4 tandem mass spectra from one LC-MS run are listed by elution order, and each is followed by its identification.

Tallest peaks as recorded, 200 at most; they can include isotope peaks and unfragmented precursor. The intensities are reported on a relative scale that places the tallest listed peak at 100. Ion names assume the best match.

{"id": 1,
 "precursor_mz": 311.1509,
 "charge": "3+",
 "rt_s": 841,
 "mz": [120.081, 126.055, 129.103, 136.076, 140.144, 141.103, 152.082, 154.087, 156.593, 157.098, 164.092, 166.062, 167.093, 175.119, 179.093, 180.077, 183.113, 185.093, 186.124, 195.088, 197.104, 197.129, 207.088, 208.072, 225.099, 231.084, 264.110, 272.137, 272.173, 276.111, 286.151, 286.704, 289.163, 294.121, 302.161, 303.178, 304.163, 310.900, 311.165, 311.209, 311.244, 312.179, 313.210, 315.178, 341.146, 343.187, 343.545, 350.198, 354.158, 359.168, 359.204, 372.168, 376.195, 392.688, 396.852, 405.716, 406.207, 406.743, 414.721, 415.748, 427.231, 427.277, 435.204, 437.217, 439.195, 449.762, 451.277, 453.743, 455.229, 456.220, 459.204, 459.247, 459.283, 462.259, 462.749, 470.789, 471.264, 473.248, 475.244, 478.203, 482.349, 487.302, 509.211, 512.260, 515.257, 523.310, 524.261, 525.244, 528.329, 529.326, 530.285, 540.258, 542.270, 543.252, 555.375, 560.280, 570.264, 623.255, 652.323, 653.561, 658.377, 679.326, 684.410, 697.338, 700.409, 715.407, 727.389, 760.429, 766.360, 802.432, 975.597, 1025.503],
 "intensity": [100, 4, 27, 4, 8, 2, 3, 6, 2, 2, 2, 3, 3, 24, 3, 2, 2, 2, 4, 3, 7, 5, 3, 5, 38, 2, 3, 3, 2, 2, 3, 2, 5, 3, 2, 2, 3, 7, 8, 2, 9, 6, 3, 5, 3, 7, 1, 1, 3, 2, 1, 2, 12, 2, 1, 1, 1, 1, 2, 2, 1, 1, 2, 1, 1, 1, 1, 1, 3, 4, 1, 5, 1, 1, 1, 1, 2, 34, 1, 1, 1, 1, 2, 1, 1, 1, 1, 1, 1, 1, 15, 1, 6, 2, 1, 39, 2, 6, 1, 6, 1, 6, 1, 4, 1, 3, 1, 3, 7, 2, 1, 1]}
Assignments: [(175.12, "y1"), (289.16, "y2"), (376.20, "y3"), (473.25, "y4"), (560.28, "y5"), (697.34, "y6"), (392.69, "y7^2+"), (372.17, "b3"), (459.20, "b4"), (272.14, "y2-NH3"), (359.17, "y3-NH3"), (456.22, "y4-NH3"), (542.27, "y5-H2O"), (543.25, "y5-NH3"), (679.33, "y6-H2O"), (766.36, "y7-H2O"), (354.16, "b3-H2O"), (157.10, "int SP-CO"), (185.09, "int SP"), (197.10, "int SH-CO"), (207.09, "int SH-H2O"), (225.10, "int SH"), (120.08, "Imm-F")]
ID: FSHSPSNR
Est. probability: 99%
Protein: V-type proton ATPase 116 kDa subunit a 3 (TCIRG1, Q13488) | Location: 616-623

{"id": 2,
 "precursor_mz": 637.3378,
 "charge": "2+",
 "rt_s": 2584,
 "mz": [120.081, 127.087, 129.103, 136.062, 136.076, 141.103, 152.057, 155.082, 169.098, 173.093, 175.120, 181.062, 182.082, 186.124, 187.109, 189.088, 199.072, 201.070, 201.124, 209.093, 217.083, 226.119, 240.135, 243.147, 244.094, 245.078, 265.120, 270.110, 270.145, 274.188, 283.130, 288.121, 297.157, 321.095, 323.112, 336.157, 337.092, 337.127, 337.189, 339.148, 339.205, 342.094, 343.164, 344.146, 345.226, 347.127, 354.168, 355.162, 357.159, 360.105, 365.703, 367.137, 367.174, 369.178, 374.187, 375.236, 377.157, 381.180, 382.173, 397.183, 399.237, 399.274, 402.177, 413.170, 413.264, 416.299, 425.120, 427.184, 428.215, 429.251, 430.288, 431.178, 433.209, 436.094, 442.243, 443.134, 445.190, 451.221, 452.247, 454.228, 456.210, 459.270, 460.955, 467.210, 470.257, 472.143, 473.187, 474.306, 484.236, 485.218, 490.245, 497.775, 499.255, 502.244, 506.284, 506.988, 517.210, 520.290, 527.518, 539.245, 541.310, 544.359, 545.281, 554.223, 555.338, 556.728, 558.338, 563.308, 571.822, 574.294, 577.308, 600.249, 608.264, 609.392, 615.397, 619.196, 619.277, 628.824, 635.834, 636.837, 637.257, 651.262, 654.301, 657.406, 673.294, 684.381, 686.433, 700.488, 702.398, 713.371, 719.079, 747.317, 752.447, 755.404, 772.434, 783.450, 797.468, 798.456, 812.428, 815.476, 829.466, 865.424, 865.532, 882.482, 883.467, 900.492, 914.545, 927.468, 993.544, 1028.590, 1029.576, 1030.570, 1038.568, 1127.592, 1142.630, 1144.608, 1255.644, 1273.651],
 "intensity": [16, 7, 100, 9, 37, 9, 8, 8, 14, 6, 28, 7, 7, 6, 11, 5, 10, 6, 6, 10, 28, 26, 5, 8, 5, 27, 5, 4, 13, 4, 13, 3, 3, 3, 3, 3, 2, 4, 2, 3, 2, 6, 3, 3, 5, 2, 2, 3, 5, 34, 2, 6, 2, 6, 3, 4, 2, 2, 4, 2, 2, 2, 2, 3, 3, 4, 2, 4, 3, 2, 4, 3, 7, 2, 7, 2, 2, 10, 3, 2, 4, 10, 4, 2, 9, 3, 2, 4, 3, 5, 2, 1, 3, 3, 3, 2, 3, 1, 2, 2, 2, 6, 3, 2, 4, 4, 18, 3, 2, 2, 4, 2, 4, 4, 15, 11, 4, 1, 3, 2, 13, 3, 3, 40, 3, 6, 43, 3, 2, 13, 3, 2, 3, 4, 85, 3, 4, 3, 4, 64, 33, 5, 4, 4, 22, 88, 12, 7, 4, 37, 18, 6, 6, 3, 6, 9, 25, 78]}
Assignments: [(175.12, "y1"), (274.19, "y2"), (345.23, "y3"), (459.27, "y4"), (558.34, "y5"), (657.41, "y6"), (772.43, "y7"), (900.49, "y8"), (1028.59, "y9"), (1142.63, "y10"), (571.82, "y10^2+"), (374.19, "b3"), (502.24, "b4"), (442.24, "y4-NH3"), (541.31, "y5-NH3"), (755.40, "y7-NH3"), (882.48, "y8-H2O"), (883.47, "y8-NH3"), (506.28, "y9-NH3^2+"), (563.31, "y10-NH3^2+"), (357.16, "b3-NH3"), (484.24, "b4-H2O"), (485.22, "b4-NH3"), (600.25, "b5-NH3"), (628.82, "precursor-NH3^2+"), (343.16, "int QDV"), (428.22, "int DVVN")]
ID: MNKQDVVNAVR
Est. probability: 99%
Protein: Collagen alpha-3(VI) chain (COL6A3, P12111) | Location: 1086-1096

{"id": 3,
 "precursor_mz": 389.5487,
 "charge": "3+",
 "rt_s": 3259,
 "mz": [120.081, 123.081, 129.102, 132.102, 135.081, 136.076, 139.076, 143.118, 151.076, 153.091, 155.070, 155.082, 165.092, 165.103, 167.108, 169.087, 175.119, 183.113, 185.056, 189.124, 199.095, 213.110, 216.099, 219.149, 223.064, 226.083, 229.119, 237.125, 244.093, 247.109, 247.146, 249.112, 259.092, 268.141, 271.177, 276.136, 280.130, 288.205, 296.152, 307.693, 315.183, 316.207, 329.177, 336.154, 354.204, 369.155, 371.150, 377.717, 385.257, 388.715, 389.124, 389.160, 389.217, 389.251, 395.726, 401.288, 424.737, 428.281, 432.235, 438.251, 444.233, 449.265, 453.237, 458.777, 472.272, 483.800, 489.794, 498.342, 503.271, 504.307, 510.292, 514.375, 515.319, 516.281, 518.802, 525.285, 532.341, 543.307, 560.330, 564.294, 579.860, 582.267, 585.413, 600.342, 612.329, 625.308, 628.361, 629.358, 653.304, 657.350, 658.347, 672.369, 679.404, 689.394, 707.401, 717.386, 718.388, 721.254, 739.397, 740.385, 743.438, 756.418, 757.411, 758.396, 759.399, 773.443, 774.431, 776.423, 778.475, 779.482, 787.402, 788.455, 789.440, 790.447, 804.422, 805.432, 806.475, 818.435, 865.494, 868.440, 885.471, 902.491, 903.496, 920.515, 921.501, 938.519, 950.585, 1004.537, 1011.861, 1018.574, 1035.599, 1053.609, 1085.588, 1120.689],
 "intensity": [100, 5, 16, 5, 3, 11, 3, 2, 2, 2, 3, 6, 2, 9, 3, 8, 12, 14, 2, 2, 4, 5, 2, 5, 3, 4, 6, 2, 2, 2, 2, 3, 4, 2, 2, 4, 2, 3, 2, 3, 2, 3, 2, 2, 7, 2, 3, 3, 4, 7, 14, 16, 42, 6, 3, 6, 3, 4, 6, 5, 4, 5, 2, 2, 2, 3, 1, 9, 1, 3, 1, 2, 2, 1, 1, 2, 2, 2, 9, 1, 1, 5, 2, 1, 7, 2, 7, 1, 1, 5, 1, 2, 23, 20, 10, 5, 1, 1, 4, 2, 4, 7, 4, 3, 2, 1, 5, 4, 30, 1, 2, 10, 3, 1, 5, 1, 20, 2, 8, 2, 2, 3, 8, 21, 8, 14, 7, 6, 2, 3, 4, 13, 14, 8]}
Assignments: [(510.29, "y8^2+"), (276.14, "b2"), (432.24, "b3"), (560.33, "b4"), (707.40, "b5"), (354.20, "b5^2+"), (806.48, "b6"), (920.52, "b7"), (525.29, "b8^2+"), (229.12, "y2-H2O"), (717.39, "y6-H2O"), (543.31, "b4-NH3"), (689.39, "b5-H2O"), (788.46, "b6-H2O"), (789.44, "b6-NH3"), (902.49, "b7-H2O"), (903.50, "b7-NH3"), (516.28, "b8-H2O^2+"), (679.40, "a5"), (778.48, "a6"), (120.08, "Imm-F"), (718.39, "y6-H2O isotope"), (779.48, "a6 isotope"), (790.45, "b6-NH3 isotope")]
ID: FQRKFVNEV
Est. probability: 98%

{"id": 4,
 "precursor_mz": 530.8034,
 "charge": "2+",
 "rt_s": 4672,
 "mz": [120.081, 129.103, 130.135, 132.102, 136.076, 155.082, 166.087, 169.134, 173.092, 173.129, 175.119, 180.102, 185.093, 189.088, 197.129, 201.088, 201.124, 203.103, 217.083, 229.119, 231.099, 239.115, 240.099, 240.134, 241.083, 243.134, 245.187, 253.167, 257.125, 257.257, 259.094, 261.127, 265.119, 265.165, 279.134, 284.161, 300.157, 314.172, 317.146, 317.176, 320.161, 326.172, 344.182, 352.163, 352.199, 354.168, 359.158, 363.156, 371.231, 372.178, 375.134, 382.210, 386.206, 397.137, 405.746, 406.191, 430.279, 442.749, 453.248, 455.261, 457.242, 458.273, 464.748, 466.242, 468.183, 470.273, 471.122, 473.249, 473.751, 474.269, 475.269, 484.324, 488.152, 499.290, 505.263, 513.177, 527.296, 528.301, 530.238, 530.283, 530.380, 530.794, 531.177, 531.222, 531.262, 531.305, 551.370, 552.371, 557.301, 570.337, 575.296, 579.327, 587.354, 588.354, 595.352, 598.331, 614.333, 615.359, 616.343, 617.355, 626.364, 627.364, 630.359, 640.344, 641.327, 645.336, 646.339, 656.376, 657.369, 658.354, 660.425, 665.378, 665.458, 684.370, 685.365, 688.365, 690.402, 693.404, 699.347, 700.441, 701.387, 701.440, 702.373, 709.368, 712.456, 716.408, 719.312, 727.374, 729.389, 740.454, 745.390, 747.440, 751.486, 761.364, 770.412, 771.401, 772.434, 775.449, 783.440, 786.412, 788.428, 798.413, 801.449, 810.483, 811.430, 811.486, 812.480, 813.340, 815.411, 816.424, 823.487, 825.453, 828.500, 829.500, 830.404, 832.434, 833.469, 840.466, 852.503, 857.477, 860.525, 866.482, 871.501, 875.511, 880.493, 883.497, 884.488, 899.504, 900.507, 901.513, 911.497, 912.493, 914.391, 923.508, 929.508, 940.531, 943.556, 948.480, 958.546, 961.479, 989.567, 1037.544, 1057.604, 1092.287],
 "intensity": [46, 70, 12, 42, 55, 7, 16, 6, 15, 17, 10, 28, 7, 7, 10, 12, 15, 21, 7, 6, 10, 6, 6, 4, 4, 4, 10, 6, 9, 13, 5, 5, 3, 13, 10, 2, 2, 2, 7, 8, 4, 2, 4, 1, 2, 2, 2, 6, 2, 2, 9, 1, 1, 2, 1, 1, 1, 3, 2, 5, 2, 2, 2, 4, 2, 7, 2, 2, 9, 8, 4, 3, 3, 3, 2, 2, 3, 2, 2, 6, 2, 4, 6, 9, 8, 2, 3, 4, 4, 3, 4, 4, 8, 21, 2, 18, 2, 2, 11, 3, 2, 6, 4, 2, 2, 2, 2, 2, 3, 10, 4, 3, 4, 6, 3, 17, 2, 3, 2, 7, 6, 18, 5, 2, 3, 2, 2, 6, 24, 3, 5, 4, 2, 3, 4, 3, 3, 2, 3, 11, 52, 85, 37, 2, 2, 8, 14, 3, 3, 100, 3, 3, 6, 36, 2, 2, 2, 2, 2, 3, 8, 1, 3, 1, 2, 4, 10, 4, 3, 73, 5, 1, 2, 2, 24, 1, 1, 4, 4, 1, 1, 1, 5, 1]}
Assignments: [(132.10, "y1"), (245.19, "y2"), (747.44, "y7"), (860.53, "y8"), (989.57, "y9"), (201.09, "b2"), (314.17, "b3"), (470.27, "b4"), (557.30, "b5"), (658.35, "b6"), (729.39, "b7"), (816.42, "b8"), (929.51, "b9"), (453.25, "b4-NH3"), (640.34, "b6-H2O"), (641.33, "b6-NH3"), (798.41, "b8-H2O"), (911.50, "b9-H2O"), (173.09, "a2"), (630.36, "a6"), (788.43, "a8"), (901.51, "a9"), (458.27, "int LRST"), (912.49, "b9-H2O isotope")]
ID: AELRSTASLL
Est. probability: 99%
Protein: PALM2-AKAP2 fusion protein (PALM2AKAP2, Q9Y2D5) | Location: 919-928

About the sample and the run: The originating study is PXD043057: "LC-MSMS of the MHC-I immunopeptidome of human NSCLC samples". Sample from Homo sapiens. Sample conditions: material: lung tumor tissue; clinical group: non-small cell lung carcinoma; extract: MHC class I immunoprecipitation (W6/32), eluted peptides. The workflow contained no protease digestion step. Instrument = orbitrap.